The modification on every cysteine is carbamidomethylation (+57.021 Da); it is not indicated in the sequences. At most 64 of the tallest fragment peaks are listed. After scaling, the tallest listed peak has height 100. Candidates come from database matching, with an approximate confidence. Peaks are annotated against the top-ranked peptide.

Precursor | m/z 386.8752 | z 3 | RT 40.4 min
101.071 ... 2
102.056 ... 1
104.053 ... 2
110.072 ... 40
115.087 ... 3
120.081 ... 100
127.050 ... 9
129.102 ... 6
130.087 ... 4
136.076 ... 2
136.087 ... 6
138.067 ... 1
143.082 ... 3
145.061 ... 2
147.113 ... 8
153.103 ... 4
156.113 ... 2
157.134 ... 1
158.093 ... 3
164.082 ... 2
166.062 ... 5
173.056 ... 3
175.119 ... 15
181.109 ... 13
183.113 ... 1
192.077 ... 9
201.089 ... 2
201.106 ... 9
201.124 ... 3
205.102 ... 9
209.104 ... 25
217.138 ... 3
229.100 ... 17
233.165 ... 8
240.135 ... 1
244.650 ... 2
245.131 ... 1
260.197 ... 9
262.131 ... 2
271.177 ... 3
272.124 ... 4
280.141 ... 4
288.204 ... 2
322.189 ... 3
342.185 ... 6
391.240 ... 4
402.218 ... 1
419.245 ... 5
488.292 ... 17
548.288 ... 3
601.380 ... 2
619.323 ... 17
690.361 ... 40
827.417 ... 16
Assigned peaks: 175.119 [y1], 288.204 [y2], 419.245 [y3], 548.288 [y4], 619.323 [y5], 690.361 [y6], 827.417 [y7], 158.093 [y1-NH3], 271.177 [y2-NH3], 402.218 [y3-NH3], 233.165 [a2], 115.087 [int(AA-CO)], 143.082 [int(AA)], 181.109 [int(AH-CO)], 201.089 [int(AE)], 209.104 [int(AH)], 217.138 [int(ML-CO)], 245.131 [int(ML)], 272.124 [int(AAE)], 280.141 [int(AHA)], 322.189 [int(IAH)], 102.056 [immonium E], 104.053 [immonium M], 110.072 [immonium H], 120.081 [immonium F]
Possible peptides: {"FIAHAAEMLR": 0.99}
Mods: none | Calculated mass: 1157.6015 Da | Error: +1.9 ppm | Explained intensity: 68% | Bonds covered: 7 of 9 | From protein: SpoIIE family protein phosphatase (FUT82_07455, A0A0B7GYD6) | Residues: 129-138 | Precursor neutral mass: 1157.604 Da

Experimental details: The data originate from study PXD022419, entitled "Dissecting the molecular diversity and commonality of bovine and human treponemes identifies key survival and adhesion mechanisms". Recorded for this sample: material: cell pellet. Proteins were subjected to digestion with trypsin. These spectra were measured on Q Exactive.